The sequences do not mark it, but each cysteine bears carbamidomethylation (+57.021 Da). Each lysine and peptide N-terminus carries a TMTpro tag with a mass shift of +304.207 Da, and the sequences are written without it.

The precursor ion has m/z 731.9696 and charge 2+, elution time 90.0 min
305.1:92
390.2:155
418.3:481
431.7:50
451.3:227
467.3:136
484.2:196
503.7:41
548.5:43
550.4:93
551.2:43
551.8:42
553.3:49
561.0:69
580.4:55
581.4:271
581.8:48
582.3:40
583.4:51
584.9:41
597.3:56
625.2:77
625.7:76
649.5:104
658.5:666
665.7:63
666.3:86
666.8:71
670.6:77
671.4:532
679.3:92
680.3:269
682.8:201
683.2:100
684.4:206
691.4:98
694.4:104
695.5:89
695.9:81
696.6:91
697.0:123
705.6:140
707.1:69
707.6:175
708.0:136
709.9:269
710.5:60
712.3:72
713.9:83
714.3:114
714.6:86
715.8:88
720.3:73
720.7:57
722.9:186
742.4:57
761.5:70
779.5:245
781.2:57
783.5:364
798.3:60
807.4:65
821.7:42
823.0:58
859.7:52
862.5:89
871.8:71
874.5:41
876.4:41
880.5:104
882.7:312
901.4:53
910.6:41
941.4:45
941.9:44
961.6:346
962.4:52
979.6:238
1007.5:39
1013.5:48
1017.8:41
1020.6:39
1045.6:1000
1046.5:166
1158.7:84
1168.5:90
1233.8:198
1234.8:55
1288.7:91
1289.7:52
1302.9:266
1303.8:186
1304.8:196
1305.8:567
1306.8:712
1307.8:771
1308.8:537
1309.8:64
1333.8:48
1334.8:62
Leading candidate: LYVVTVPLVR
Estimated confidence: near certain
PTMs: only the fixed ones
Chemical formula: C64[13C]7H120N14[15N]2O16
Precursor error: +0.2 ppm
Explained intensity: 34%
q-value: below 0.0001
Protein match: Acylhydrolase (KY5_6656c, A0A291QJN2)
Location: 178-187
Identified fragments:
- 1045.6: y9+
- 418.3: b1+
- 783.5: y7+
- 961.6: b6-H2O+
- 882.7: y8+
- 581.4: b2+
- 680.3: b3+
- 779.5: b4+
- 979.6: b6+
- 684.4: y6+
- 484.2: y4+
- 722.9: p-H2O++
- 1046.5: y9+ M+1
- 390.2: a1+
- 467.3: y4-NH3+
- 880.5: b5+
- 1288.7: b9+
- 862.5: b5-H2O+
- 761.5: b4-H2O+
- 1289.7: b9+ M+1
- 583.4: y5+
- 553.3: a2+

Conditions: Sampled organism(s): Streptomyces formicae. Proteins were cut into peptides with trypsin. The instrument in this experiment was Orbitrap Eclipse; ions were fragmented by CID. Low-resolution MS/MS; allow 0.5 m/z on fragment masses.